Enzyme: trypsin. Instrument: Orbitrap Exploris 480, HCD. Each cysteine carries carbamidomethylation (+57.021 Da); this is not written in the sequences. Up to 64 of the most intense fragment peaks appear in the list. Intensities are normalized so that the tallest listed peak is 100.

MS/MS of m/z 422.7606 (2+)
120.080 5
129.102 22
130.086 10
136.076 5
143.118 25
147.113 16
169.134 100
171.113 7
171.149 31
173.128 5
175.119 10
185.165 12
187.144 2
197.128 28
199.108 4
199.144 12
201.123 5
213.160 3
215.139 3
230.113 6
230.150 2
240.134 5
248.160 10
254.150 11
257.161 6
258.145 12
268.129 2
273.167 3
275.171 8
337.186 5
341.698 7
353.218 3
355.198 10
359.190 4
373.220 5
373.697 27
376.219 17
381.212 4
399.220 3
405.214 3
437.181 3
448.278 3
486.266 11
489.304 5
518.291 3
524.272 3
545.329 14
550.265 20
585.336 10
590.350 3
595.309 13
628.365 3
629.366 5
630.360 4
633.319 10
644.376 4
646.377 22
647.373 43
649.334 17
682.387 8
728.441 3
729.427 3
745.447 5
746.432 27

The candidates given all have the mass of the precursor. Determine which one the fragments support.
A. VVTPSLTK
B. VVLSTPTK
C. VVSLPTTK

A, peptide VVTPSLTK.

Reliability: almost certain
Marked peaks: 129.102 -> y1-H2O; 130.086 -> y1-NH3; 147.113 -> y1; 171.149 -> a2; 199.144 -> b2; 230.150 -> y2-H2O; 248.160 -> y2; 273.167 -> y5^2+; 448.278 -> y4; 545.329 -> y5; 628.365 -> y6-H2O; 646.377 -> y6; 745.447 -> y7